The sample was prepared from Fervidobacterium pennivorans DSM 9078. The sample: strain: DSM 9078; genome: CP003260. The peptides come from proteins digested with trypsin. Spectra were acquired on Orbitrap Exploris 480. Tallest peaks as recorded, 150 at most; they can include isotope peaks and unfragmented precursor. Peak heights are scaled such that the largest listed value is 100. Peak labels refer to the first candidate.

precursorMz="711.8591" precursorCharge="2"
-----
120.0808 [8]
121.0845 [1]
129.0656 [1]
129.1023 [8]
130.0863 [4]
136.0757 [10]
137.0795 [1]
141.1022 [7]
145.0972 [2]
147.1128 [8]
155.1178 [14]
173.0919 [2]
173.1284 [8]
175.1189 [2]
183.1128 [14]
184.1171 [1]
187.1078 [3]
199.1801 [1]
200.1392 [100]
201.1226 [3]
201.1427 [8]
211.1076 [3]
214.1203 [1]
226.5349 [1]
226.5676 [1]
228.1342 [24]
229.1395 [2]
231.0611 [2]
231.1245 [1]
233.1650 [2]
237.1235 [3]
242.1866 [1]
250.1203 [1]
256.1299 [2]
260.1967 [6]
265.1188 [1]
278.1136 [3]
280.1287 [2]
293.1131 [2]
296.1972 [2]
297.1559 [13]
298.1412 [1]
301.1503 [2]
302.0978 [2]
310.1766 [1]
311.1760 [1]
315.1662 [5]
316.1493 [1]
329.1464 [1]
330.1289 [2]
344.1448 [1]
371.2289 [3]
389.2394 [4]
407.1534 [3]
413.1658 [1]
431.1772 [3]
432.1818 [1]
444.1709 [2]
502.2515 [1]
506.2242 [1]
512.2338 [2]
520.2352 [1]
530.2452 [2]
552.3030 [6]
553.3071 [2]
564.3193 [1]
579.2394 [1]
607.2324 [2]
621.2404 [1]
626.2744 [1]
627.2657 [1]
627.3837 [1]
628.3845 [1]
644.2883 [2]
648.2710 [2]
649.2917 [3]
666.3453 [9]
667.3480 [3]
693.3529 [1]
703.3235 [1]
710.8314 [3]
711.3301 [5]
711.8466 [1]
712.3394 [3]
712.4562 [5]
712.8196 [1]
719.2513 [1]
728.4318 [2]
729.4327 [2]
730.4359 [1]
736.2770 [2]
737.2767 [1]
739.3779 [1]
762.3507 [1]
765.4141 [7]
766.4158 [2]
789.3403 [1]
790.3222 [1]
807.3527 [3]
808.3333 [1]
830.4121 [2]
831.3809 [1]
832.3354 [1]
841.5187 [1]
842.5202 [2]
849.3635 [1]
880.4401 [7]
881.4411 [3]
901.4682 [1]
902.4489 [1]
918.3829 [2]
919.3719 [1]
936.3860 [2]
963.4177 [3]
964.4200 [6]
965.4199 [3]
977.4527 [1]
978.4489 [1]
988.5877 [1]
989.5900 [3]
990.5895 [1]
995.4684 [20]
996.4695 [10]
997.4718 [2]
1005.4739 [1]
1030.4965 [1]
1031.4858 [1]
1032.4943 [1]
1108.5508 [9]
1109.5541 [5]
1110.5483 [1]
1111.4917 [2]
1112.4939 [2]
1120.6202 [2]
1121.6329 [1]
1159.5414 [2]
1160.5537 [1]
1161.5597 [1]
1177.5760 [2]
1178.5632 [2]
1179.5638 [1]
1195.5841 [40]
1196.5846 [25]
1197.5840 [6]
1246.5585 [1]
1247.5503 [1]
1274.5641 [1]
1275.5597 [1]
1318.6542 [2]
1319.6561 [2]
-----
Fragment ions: y1 +K at 147.1128 | y2 +L at 260.1967 | y3 +E at 389.2394 | y4 +Y at 552.3030 | y5 +N at 666.3453 | y6 +V at 765.4141 | y7 +D at 880.4401 | y8 +D at 995.4684 | y9 +I at 1108.5508 | y10 +S at 1195.5841 | b2 +NI at 228.1342 | b3 +S at 315.1662 | y1-H2O at 129.1023 | y1-NH3 at 130.0863 | y2-H2O at 242.1866 | y3-H2O at 371.2289 | y8-H2O at 977.4527 | y8-NH3 at 978.4489 | y10-H2O at 1177.5760 | y10-NH3 at 1178.5632 | b2-NH3 at 211.1076 | b3-H2O at 297.1559 | b3-NH3 at 298.1412 | a2 at 200.1392 | internal IS-CO at 173.1284 | internal IS-H2O at 183.1128 | internal IS at 201.1226 | internal VN at 214.1203 | internal DD at 231.0611 | internal NY-CO at 250.1203 | internal YE-CO at 265.1188 | internal NY at 278.1136 | internal YE at 293.1131 | internal SID at 316.1493 | internal DVN at 329.1464 | internal DDV at 330.1289 | internal IDD at 344.1448 | internal NYE at 407.1534 | internal SIDD at 431.1772 | internal DDVN at 444.1709 | internal VNYE at 506.2242 | imm Y at 136.0757 | imm Y 13C at 137.0795 | internal IS-H2O 13C at 184.1171 | a2 13C at 201.1427 | b2 13C at 229.1395 | internal SIDD 13C at 432.1818 | y4 13C at 553.3071 | y5 13C at 667.3480 | y6 13C at 766.4158 | y7 13C at 881.4411 | y8 13C at 996.4695 | y8 13C2 at 997.4718 | y9 13C at 1109.5541 | y9 13C2 at 1110.5483 | y10-NH3 13C at 1179.5638 | y10 13C at 1196.5846 | y10 13C2 at 1197.5840
Peptide: NISIDDVNYELK, 0.99
Monoisotopic mass: 1421.7038 Da
Precursor error: -0.1 ppm
Explained intensity: 71%
Backbone bonds with an ion: 10 of 11
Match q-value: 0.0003
Stretches of unproven order: N1-I2
Apparently also in the isolation window: TAQMFITGPNVIK (2+, m/z 710.39): b2 at 173.0919 | b3 at 301.1503 | y6 at 627.3837 | y7 at 728.4318 | y8 at 841.5187 | y9 at 988.5877